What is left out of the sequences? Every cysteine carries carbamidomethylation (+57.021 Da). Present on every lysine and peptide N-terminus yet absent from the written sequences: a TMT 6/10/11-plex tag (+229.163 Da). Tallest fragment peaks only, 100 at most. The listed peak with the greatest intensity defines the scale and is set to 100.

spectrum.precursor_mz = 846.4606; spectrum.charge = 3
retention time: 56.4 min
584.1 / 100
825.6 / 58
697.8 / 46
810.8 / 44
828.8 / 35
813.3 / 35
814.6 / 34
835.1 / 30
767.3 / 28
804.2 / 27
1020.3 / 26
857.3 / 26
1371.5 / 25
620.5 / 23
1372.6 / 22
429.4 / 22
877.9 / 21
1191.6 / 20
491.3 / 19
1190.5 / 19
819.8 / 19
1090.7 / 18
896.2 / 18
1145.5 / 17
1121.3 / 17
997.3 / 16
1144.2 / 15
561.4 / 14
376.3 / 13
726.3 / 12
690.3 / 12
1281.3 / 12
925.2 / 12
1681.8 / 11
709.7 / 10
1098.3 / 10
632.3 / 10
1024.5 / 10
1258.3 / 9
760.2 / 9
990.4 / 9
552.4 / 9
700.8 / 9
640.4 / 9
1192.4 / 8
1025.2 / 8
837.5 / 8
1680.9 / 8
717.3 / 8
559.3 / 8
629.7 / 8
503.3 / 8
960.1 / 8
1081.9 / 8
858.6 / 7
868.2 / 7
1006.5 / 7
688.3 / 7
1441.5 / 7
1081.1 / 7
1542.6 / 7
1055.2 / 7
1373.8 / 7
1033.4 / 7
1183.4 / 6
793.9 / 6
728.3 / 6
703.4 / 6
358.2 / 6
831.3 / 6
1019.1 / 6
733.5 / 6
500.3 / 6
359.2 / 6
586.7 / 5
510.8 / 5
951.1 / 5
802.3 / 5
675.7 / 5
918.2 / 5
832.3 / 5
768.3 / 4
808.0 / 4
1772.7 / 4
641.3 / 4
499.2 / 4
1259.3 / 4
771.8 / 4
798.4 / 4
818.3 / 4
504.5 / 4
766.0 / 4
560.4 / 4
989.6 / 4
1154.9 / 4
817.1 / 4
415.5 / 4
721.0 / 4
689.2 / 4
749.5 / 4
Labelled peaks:
559.3 y5
1144.2 y10
1258.3 y11
629.7 y11++
1371.5 y12
1680.9 y15
1055.2 y17++
1090.7 y18++
358.2 b1
500.3 b3
857.3 b4
429.4 b4++
584.1 b7++
640.4 b8++
697.8 b9++
810.8 b11++
925.2 b13++
990.4 b14++
1024.5 b15-H2O++
1259.3 y11 13C
1372.6 y12 13C
Likeliest peptide: QAAKPPDLNPETEESIPSR [99%]
Molecular formula: C104[13C]8H183N27[15N]2O37
Intensity explained: 32%
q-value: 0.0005
From protein: Histone-lysine N-methyltransferase 2A (KMT2A, Q03164)
Protein positions: 1665-1683
Measured neutral mass: 2536.360 Da
Residues the ladder does not order: P5-D7, P10-E11, T12-E13, S15-R19

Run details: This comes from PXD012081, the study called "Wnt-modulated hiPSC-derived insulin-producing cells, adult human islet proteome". Organism(s): Homo sapiens. Recorded for this sample: run type: fraction series; material: hiPSC-derived pancreatic endocrine cells and adult pancreatic islets (mixed in TMT pool); extract: basic pH reversed-phase peptide fraction. The proteins had been digested by trypsin. MS instrument: Orbitrap Fusion | fragmentation: CID. MS2 resolution: low (0.5 m/z tolerance).